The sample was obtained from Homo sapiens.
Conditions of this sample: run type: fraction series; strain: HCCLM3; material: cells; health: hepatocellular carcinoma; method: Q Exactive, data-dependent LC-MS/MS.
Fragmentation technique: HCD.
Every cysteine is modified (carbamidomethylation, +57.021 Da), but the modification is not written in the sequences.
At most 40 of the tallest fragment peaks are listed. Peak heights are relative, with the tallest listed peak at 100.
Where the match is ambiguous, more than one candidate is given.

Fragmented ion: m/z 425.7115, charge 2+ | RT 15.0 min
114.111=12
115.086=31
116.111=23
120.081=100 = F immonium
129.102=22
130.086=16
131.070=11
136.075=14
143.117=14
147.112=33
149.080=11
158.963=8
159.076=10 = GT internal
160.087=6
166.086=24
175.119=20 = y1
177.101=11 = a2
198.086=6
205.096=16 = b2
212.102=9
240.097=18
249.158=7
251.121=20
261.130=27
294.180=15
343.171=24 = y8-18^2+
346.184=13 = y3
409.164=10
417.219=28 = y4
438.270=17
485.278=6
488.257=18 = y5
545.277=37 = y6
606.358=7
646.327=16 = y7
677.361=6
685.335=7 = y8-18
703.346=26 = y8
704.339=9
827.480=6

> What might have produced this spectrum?
FGTGAAGNR
Certainty: confident, 99%